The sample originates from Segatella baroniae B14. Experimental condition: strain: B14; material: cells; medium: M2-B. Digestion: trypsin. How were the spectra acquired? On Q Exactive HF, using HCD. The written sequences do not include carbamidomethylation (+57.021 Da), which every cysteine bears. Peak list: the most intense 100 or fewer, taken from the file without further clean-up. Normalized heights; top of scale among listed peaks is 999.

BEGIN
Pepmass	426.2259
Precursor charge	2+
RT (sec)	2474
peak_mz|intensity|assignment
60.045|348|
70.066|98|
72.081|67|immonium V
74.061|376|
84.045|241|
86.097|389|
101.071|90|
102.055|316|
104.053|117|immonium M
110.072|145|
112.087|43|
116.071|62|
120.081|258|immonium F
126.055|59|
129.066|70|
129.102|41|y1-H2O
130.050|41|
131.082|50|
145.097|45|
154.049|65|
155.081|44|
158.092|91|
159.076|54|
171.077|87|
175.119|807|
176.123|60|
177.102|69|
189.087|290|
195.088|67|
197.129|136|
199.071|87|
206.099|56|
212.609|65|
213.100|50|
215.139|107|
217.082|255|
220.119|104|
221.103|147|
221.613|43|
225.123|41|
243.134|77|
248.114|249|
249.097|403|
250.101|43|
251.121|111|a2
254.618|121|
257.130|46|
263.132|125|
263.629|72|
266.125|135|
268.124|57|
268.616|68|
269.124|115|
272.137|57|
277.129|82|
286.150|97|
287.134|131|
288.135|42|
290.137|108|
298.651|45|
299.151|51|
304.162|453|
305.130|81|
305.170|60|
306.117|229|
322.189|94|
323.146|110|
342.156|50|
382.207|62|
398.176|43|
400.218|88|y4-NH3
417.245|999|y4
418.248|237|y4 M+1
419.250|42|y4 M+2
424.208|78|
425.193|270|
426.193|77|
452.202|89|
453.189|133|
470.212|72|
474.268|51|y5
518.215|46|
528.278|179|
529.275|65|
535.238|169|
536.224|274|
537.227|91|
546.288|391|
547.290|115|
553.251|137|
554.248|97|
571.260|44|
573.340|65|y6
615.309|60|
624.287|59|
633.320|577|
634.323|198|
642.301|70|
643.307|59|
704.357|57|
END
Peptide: MFVGNGVK
Assignment confidence: probable
Other contenders: none found
Modified residues: none | Chemical formula: C38H62N10O10S | Theoretical neutral mass: 850.4371 Da | Precursor error: +0.2 ppm | Share of listed intensity explained: 15% | Backbone bonds with an ion: 3 of 7 | Protein match: phosphoglycolate phosphatase (PBR_1011, D8DV75) | Protein positions: 72-79
Further peaks fit a co-eluting peptide: QHGFTASELER, 3+, precursor 425.54. Ions: y1 = 175.119, b2 = 266.125, y2 = 304.162, b3 = 323.146, b4 = 470.212, y4 = 546.288, b5 = 571.260, y5 = 633.320, b6 = 642.301, y6 = 704.357